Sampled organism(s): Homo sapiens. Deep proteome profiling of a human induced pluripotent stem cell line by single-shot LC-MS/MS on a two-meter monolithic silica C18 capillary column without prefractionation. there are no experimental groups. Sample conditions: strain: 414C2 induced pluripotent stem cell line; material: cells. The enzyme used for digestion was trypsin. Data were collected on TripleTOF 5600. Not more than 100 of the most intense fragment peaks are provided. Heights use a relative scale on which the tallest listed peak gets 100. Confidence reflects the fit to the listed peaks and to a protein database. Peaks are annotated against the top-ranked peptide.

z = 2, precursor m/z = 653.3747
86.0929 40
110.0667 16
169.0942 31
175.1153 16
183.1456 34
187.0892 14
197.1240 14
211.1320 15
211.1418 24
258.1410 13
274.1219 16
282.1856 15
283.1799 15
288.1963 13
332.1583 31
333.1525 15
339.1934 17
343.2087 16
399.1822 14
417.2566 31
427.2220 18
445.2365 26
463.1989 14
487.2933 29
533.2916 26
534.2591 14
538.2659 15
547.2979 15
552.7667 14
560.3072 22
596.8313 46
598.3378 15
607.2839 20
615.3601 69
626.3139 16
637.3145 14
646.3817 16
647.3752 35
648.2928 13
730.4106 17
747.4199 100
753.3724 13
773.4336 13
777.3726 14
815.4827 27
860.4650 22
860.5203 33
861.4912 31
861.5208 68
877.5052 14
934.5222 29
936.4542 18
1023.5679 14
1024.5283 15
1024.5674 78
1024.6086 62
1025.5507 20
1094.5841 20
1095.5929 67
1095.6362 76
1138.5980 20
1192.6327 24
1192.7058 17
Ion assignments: 175.1153 -> y1 +R, 1024.5674 -> y9, 1095.5929 -> y10 +A, 1192.6327 -> y11 +P, 596.8313 -> y11 2+, 211.1418 -> b2 +LP, 282.1856 -> b3 +A, 534.2591 -> b5 +HD, 183.1456 -> a2, 86.0929 -> L/I immonium
Matches: {"LPAHDLSGRLAR": 0.90}
Calculated monoisotopic mass: 1304.7313 Da; Mass error: +2.7 ppm; Explained intensity: 22%; Cleavages seen: 5 of 11; Taxon: Homo sapiens; Order not fixed by the main ion series: H4-D5, L6-A11